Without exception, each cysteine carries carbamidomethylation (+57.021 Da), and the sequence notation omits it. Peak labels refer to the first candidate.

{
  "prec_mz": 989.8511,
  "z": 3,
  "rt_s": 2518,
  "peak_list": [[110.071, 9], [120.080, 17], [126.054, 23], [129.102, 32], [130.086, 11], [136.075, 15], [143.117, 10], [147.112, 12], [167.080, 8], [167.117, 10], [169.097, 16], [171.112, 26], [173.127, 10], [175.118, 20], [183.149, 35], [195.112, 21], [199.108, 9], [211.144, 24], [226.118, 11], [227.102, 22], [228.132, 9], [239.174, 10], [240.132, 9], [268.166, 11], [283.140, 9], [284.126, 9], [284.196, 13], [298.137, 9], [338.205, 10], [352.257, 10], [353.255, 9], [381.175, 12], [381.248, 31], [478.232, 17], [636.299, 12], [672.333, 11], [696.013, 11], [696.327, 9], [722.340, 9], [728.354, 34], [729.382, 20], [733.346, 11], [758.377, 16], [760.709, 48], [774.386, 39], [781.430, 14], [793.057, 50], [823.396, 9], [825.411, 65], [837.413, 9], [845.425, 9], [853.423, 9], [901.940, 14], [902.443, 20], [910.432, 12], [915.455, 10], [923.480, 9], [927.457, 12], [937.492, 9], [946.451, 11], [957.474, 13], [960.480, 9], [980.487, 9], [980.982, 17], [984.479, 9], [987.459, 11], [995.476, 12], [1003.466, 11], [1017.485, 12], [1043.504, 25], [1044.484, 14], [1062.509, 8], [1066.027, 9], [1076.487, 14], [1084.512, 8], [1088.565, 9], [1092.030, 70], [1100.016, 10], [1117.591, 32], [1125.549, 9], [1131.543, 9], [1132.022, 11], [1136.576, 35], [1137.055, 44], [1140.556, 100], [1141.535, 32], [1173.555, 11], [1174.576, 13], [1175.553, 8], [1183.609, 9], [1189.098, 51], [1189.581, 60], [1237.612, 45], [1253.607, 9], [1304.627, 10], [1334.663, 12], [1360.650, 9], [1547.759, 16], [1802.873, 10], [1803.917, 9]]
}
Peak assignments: y1-H2O at 129.10 | y1-NH3 at 130.09 | Y immonium at 136.08 | a2 at 143.12 | y1 at 147.11 | b2 at 171.11 | b3 at 284.20 | a4 at 353.26 | int(PPGE) at 381.18 | b4 at 381.25 | int(YSNL) at 478.23 | y14++ at 774.39 | y16++ at 853.42 | y17++ at 901.94 | y17++ iso1 at 902.44 | y18-H2O++ at 957.47 | y20++ at 1043.50 | y21++ at 1092.03 | y22-H2O++ at 1131.54 | y22++ at 1140.56 | y23++ at 1189.10 | y24++ at 1237.61 | y14 at 1547.76 | y17 at 1802.87
Rank 1: AVLPLPPPPPGEPSAPPGTCGPRYSNLTK
ID confidence: 0.90
Other possibilities: none
Modifications: only the fixed ones; Molecular formula: C134H211N35O39S; Precursor mass error: -0.3 ppm; Intensity explained: 34%; Bonds covered: 12 of 28; Residues the ladder does not order: A1-V2, P10-E12, S14-A15, P16-T28

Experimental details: Recorded for this sample: run type: standard. The technique used to fragment the peptides was HCD. The peptides are synthetic standards.